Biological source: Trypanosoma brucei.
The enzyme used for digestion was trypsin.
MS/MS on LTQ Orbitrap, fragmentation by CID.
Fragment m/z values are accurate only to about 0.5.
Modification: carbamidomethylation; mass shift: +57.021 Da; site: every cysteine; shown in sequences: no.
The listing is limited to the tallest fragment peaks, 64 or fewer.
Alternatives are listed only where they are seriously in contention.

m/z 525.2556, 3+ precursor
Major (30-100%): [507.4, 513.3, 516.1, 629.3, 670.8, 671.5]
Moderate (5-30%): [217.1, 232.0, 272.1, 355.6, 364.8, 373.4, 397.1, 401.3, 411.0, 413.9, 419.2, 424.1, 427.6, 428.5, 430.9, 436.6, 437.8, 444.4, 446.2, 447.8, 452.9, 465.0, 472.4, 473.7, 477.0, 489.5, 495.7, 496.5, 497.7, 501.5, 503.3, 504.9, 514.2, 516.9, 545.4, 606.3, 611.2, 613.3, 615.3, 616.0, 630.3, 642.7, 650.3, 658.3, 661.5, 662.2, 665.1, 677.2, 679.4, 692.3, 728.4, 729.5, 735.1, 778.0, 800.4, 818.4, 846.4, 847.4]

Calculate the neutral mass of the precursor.
The expression (m/z − 1.00728) × 3 evaluates to 1572.745 Da.

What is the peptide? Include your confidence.
SEQKPFEVDEHTK (highly likely)

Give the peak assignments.
y5	629.3
y11²⁺	679.4
y6²⁺	364.8
y6	728.4
b7	846.4
b2	217.1
y5 M+1	630.3
b8²⁺	473.7
b7²⁺	424.1
y6 M+1	729.5
y10²⁺	615.3
b7 M+1	847.4

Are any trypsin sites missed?
No.

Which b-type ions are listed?
b2, b7 and b8.

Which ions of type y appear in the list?
y5, y6, y10 and y11.

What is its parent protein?
Uncharacterized protein (Tb11.01.4370, Q382S8), residues 194 to 206.